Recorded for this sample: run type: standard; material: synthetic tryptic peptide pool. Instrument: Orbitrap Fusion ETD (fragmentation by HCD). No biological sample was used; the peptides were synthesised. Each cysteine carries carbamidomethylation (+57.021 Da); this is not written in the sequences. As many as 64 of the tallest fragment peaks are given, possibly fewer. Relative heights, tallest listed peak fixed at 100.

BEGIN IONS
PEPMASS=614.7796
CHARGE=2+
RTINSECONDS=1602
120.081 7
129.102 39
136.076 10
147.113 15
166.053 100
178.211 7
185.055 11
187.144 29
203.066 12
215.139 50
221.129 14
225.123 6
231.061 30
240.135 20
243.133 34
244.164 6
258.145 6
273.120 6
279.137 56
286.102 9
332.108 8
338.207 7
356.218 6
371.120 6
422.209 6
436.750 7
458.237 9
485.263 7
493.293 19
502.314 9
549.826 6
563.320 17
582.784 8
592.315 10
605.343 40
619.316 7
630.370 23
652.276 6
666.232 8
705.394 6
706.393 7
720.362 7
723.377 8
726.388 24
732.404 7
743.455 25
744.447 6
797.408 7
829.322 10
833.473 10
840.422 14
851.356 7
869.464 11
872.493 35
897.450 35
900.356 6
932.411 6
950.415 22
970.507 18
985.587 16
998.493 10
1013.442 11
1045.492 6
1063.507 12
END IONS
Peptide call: DDTGNYKGVLM(+15.99)
Chance of being right: 0.99
PTMs: oxidation on M11; Molecular formula: C51H81N13O20S; Theoretical neutral mass: 1227.5442 Da; Precursor mass error: +0.4 ppm; Bonds covered: 8 of 10; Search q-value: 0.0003; Peptide ends: one end was not made by the enzyme
Annotation:
y1	166.053
y2	279.137
y5	563.320
y6	726.388
y7	840.422
y8	897.450
y9	998.493
b2	231.061
b3	332.108
b6	666.232
b8	851.356
b9	950.415
b10	1063.507
y2-CH4SO	215.139
b4-H2O	371.120
b9-H2O	932.411
b10-H2O	1045.492
a2	203.066
precursor-CH4SO 2+	582.784
internal-TGN	273.120
Imm-Y	136.076